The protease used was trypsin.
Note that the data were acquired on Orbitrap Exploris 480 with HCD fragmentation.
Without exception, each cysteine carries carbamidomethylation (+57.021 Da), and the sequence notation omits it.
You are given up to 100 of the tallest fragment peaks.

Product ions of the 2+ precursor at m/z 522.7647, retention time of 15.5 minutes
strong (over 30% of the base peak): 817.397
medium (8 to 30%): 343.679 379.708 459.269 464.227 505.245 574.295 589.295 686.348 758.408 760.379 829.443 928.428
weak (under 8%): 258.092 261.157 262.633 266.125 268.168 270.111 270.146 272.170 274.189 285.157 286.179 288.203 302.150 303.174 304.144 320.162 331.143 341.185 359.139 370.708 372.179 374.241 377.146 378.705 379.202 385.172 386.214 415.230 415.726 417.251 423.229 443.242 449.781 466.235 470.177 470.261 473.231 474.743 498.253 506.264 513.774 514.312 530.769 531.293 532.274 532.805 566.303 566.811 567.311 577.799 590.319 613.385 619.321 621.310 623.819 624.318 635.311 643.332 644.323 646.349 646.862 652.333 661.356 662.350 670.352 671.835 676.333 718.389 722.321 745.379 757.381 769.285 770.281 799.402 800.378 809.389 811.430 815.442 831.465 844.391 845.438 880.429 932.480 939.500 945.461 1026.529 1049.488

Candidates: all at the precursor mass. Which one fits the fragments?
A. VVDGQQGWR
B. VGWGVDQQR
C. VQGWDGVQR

VQGWDGVQR, candidate C. Matches (b and y ions) = 2 for A, 3 for B and 7 for C.

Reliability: 0.99
Peak labels:
817.397,y7
459.269,y4
464.227,y8-H2O++
574.295,y5
928.428,y8-NH3
760.379,y6
285.157,b3
473.231,y8++
945.461,y8
800.378,y7-NH3
359.139,internal GWD
372.179,y6-NH3++